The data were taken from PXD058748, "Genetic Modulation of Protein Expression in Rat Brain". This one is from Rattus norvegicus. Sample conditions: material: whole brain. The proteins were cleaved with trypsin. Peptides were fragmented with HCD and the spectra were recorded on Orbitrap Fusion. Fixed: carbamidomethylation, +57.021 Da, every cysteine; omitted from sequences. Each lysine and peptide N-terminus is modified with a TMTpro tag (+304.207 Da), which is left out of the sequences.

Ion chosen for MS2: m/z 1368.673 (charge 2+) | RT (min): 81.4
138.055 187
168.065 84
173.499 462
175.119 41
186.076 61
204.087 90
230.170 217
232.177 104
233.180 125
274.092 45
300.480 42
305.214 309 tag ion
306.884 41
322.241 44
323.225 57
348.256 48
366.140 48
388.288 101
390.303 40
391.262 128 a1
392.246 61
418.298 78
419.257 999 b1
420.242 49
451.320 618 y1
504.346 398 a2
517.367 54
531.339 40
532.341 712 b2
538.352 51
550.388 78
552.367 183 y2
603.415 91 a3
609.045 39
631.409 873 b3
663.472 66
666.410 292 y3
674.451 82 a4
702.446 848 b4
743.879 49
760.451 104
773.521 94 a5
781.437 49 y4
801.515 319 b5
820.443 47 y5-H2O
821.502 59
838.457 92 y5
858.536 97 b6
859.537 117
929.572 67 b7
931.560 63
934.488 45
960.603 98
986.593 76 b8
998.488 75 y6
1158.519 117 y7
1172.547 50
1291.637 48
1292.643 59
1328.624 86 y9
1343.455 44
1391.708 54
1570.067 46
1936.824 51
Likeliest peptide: NIVAVGAGFCDGLCCGDNTK (0.99)
Modifications: only the fixed ones; Formula: C102[13C]14H188N28[15N]4O37S3; Calculated monoisotopic mass: 2735.3326 Da; Explained intensity: 67%; Bond coverage: 16 of 19; Neutral mass: 2735.331 Da